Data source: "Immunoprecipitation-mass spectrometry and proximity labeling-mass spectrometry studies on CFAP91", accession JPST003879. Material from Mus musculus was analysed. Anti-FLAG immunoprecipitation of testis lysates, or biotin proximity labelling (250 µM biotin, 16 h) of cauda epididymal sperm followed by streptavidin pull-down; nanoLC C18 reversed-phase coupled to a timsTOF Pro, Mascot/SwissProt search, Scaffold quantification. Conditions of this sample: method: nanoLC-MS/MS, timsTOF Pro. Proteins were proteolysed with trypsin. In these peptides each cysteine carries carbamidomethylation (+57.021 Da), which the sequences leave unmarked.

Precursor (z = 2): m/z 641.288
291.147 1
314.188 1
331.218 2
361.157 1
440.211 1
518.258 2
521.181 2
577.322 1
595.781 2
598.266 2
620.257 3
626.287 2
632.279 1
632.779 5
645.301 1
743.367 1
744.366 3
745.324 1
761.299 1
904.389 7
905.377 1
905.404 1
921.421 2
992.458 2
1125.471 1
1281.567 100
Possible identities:
- SCLCVSEDRR (85%)
Modified residues: only the fixed ones
Formula: C48H84N18O19S2
Calculated mass: 1280.5602 Da
Bonds covered: 4 of 9
From protein: Cilia- and flagella-associated protein 251 (Cfap251, E9Q743)
Position in protein: 452-461
Measured neutral mass: 1280.561 Da
Termini: one end was not made by the enzyme
Assignments:
291.147 1 n/a
314.188 1 y2-NH3
331.218 2 y2
361.157 1 b3
440.211 1 n/a
518.258 2 n/a
521.181 2 b4
577.322 1 n/a
595.781 2 n/a
598.266 2 n/a
620.257 3 b5
626.287 2 n/a
632.279 1 precursor-H2O 2+
632.779 5 precursor-NH3 2+
645.301 1 y5-NH3
743.367 1 y6-H2O
744.366 3 y6-NH3
745.324 1 n/a
761.299 1 n/a
904.389 7 y7-NH3
905.377 1 n/a
905.404 1 n/a
921.421 2 y7
992.458 2 n/a
1125.471 1 n/a
1281.567 100 precursor